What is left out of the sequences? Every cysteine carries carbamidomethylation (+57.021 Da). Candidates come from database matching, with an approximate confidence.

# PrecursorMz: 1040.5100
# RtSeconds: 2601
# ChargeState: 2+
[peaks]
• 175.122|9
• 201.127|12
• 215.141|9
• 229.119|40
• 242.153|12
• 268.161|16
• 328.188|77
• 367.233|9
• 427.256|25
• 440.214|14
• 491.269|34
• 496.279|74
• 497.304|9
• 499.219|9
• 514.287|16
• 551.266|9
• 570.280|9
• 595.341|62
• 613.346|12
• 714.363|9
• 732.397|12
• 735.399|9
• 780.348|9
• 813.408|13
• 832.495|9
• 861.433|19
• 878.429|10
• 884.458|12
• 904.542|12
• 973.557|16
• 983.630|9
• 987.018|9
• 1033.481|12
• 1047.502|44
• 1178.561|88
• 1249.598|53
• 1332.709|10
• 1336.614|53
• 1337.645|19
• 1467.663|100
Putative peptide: DLVVSVMSAMGEEQICALK
Certainty: 0.99
Modified residues: only the fixed ones
Chemical formula: C87H150N22O30S3
Calculated mass: 2079.0050 Da
Explained intensity: 76%
Bond coverage: 12 of 18
Order not fixed by the main ion series: D1-L2, G11-E12, Q14-I15, C16-K19
Marked peaks: 201.127 a(2)+, 229.119 b(2)+, 328.188 b(3)+, 427.256 b(4)+, 491.269 y(4)+, 496.279 b(5)-H2O+, 514.287 b(5)+, 595.341 b(6)-H2O+, 613.346 b(6)+, 732.397 y(6)+, 813.408 b(8)-H2O+, 861.433 y(7)+, 884.458 b(9)-H2O+, 1047.502 y(9)+, 1178.561 y(10)+, 1249.598 y(11)+, 1336.614 y(12)+, 1467.663 y(13)+

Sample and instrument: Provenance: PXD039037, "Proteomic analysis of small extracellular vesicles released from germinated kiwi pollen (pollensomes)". The sample originates from Actinidia chinensis. Conditions of this sample: material: extracellular vesicles from pollen; treatment: germinated pollen; medium: germination medium (10% sucrose, boric acid, calcium nitrate). The enzyme used for digestion was trypsin. Measured on TripleTOF 6600.